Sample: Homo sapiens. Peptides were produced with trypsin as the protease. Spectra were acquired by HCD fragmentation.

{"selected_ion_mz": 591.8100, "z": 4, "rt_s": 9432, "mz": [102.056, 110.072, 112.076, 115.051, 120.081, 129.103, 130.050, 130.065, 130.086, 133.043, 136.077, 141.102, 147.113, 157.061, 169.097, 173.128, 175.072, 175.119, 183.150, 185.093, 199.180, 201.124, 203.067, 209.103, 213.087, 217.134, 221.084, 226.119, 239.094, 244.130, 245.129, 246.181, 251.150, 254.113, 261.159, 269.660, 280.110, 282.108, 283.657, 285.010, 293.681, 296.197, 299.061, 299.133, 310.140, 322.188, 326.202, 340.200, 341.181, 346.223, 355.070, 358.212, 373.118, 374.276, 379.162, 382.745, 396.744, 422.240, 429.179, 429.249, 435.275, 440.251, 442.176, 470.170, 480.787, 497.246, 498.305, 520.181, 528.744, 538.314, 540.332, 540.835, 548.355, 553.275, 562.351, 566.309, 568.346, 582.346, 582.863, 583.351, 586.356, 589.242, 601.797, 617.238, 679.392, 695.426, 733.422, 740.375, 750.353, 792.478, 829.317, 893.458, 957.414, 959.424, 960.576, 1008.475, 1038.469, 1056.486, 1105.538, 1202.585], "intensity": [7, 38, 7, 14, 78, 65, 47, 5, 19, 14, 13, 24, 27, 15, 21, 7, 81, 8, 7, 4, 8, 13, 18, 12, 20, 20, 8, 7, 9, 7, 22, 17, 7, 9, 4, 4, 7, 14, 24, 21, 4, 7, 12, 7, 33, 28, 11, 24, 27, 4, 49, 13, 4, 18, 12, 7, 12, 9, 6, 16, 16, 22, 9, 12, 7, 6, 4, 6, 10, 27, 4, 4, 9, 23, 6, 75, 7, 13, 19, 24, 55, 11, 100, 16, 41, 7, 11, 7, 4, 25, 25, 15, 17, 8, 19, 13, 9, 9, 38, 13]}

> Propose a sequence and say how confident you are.
DSPFIAHILPAPPDC[+57.0215]FPDKVK [very high, 99%]

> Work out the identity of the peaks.
147.11 -> y1+, 246.18 -> y2+, 374.28 -> y3+, 586.36 -> y5+, 293.68 -> y5++, 733.42 -> y6+, 893.46 -> y7+, 1008.48 -> y8+, 1105.54 -> y9+, 553.28 -> y9++, 1202.59 -> y10+, 601.80 -> y10++, 203.07 -> b2+, 129.10 -> y1-H2O+, 130.09 -> y1-NH3+, 568.35 -> y5-H2O+, 358.21 -> y6-H2O++, 282.11 -> b3-H2O+, 429.18 -> b4-H2O+, 750.35 -> b7-H2O+, 175.07 -> a2+, 310.14 -> int(PPD), 322.19 -> int(IAH), 341.18 -> int(PDK), 373.12 -> int(PDC[+57.0215]), 429.25 -> int(PFIA), 440.25 -> int(PDKV), 470.17 -> int(PPDC[+57.0215]), 566.31 -> int(PFIAH), 617.24 -> int(PPDC[+57.0215]F), 679.39 -> int(PFIAHI), 110.07 -> immonium H, 120.08 -> immonium F, 133.04 -> immonium C(cam)

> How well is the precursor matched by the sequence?
Using the theoretical m/z of 591.8069, one obtains an error of +5.3 ppm.

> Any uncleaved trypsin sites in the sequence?
The number of missed sites is 1: after K19.